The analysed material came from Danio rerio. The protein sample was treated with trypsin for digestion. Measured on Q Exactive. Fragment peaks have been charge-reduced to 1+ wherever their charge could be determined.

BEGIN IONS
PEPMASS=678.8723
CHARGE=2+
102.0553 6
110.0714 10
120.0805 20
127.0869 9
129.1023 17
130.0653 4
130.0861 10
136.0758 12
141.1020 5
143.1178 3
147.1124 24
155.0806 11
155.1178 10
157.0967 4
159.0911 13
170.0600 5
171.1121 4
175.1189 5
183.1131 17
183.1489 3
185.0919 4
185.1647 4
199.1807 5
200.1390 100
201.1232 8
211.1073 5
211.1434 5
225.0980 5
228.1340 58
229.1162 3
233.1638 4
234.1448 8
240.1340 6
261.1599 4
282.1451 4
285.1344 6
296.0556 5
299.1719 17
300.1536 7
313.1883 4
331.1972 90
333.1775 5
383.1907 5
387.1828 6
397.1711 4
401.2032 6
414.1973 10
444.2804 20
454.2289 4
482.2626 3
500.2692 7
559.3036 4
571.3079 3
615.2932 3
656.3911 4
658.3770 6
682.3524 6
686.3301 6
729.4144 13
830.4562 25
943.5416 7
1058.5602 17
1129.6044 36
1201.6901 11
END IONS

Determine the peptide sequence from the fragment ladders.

For the precursor at m/z 678.8723 in charge state 2+, the neutral mass is 1355.730 Da.

y ladder as read from the C-terminus, with water plus a proton (19.018) as the base:
y1 147.1124: +128.0946 = K
y2 234.1448: +87.0324 = S
y3 331.1972: +97.0524 = P
y4 444.2804: +113.0832 = L/I
y5 559.3036: +115.0232 = D
y6 658.3770: +99.0734 = V
y7 729.4144: +71.0374 = A
y8 830.4562: +101.0418 = T
y9 943.5416: +113.0854 = L/I
y10 1058.5602: +115.0186 = D
y11 1129.6044: +71.0442 = A
Delta (MH+ - last y): 227.13 = a gap that may be A + R, or L/I + N, or Q + V (this step gives no order)

b ladder from the N-terminus, baseline proton = 1.007:
b2 228.1340: +227.1267 = a gap that may be A + R, or L/I + N, or Q + V (this step gives no order)
b3 299.1719: +71.0379 = A
b4 414.1973: +115.0254 = D

Putting the steps together: [227.1267 Da]ADLTAVDLPSK. This is not a full sequence. I and L are not distinguished.

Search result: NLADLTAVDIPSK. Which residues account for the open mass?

- NL: calculated 227.127, observed 227.1267
Whole peptide: calculated 1355.730 Da, measured 1355.730.

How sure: 99%
Assignments: 200.1390 [a2], 331.1972 [y3], 228.1340 [b2], 1129.6044 [y11], 830.4562 [y8], 147.1124 [y1], 444.2804 [y4], 299.1719 [b3], 1058.5602 [y10], 129.1023 [y1-18], 729.4144 [y7], 414.1973 [b4], 130.0861 [y1-17], 234.1448 [y2], 201.1232 [internal DL-28], 943.5416 [y9], 300.1536 [internal LAD], 401.2032 [internal ADLT], 658.3770 [y6], 211.1434 [internal IP], 211.1073 [b2-17], 171.1121 [internal AV], 397.1711 [b4-17], 185.0919 [internal PS], 559.3036 [y5], 157.0967 [internal PS-28], 282.1451 [b3-17], 313.1883 [y3-18], 183.1489 [internal IP-28], 229.1162 [internal DL], 143.1178 [internal AV-28]